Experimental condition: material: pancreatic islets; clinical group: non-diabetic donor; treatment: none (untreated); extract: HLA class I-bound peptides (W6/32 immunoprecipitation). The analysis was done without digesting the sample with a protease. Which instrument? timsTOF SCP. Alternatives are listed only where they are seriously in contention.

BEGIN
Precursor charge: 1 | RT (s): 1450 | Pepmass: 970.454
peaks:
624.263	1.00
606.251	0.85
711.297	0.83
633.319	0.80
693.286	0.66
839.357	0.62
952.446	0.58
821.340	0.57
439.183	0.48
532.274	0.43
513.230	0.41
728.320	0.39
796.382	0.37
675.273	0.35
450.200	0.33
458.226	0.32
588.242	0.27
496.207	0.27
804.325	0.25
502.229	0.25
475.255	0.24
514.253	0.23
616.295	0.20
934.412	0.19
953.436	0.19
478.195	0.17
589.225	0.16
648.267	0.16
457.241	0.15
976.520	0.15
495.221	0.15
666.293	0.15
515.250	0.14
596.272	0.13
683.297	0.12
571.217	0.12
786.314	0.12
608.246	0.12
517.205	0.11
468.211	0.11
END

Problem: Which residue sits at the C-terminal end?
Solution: Leucine or isoleucine, symbol L/I.

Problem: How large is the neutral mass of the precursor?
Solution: 969.447 Da. Working: subtract the proton mass 1.00728 from the m/z, then multiply by 1.

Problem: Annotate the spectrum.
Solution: 475.255 is y4, 532.274 is y5 +G, 633.319 is y6 +T, 796.382 is y7 +Y, 439.183 is b4, 496.207 is b5 +G, 624.263 is b6 +Q, 711.297 is b7 +S, 839.357 is b8 +Q, 457.241 is y4-H2O, 458.226 is y4-NH3, 515.250 is y5-NH3, 616.295 is y6-NH3, 478.195 is b5-H2O, 606.251 is b6-H2O, 693.286 is b7-H2O, 821.340 is b8-H2O, 468.211 is a5, 596.272 is a6, 683.297 is a7, 952.446 is precursor-H2O, 953.436 is precursor-NH3, 450.200 is int(YTGQ)

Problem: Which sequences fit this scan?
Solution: SSYTGQSQL
Chance of being right: 99%